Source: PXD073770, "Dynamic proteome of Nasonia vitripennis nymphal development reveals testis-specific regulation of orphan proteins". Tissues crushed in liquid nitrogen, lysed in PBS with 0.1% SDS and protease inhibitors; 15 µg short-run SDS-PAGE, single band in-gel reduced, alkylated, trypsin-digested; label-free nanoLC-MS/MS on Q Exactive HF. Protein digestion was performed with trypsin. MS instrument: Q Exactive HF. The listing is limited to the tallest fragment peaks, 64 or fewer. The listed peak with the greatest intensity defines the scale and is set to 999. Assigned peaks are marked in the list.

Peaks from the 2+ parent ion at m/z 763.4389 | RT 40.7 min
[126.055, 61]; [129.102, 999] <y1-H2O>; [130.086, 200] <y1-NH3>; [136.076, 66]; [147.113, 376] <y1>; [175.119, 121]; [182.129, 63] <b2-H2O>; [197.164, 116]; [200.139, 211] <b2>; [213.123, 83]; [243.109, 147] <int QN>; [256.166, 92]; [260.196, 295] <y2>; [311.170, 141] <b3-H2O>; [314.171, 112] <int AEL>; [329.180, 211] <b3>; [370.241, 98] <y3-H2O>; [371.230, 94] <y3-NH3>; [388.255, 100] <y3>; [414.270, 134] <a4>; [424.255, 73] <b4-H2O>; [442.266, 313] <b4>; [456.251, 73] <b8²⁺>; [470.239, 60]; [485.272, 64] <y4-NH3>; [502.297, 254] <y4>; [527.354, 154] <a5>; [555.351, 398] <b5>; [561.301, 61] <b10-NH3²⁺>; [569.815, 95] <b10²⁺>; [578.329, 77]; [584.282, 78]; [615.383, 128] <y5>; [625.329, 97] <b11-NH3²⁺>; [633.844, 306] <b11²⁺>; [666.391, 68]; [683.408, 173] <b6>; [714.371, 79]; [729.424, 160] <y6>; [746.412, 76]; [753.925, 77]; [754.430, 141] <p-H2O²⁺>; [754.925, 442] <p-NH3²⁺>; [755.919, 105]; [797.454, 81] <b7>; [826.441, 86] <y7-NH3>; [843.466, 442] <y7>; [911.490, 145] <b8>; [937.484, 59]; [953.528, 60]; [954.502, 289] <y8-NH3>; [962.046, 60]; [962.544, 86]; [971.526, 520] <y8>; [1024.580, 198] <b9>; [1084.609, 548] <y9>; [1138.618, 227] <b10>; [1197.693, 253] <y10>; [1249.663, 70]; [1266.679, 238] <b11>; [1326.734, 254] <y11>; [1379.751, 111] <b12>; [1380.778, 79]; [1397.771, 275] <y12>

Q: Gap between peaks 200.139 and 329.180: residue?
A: A difference of 129.041 is observed; it matches glutamate (E), residue mass 129.043.

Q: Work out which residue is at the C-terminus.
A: K, lysine.

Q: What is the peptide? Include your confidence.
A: {"KAELLQNNLNQIK": "confident"}

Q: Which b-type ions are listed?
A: b2, b3, b4, b5, b6, b7, b8, b9, b10, b11 and b12.

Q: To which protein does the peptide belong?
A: Alanine--tRNA ligase (A0A7M7QGL2), residues 767 to 779.

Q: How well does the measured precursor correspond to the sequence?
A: The error is +0.6 ppm relative to the theoretical m/z of 763.4385.